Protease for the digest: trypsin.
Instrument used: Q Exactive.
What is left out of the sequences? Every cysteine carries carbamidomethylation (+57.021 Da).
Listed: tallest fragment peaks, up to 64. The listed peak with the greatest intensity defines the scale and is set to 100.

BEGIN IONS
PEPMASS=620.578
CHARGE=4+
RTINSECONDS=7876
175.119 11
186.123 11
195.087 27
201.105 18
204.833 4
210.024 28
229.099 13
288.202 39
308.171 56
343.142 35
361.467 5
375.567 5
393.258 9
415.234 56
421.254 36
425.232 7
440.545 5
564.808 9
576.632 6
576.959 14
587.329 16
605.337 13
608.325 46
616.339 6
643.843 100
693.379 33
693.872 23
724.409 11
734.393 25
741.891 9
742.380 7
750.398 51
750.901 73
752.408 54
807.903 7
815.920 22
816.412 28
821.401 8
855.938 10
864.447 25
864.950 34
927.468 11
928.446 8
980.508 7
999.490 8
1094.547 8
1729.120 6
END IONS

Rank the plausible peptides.
GHLLPSFPMNVASAIDGRAQELR
Probability: 0.99

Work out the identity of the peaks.
175.119,y1
288.202,y2
616.339,y5
415.234,y7^2
564.808,y10^2
608.325,y11^2
643.843,y12^2
693.379,y13^2
750.398,y14^2
815.920,y15^2
864.447,y16^2
576.632,y16^3
195.087,b2
308.171,b3
421.254,b4
605.337,b6
752.408,b7
425.232,b8^2
980.508,b9
1094.547,b10
927.468,y8-NH3
741.891,y14-NH3^2
855.938,y16-NH3^2
587.329,b6-H2O
734.393,b7-H2O
393.258,a4
724.409,a7
201.105,internal-PM-CO
229.099,internal-PM
343.142,internal-PMN
750.901,y14^2+i
864.950,y16^2+i

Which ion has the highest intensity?
m/z 643.843 represents y12^2, namely the last 12 residues (ASAIDGRAQELR), charge 2+.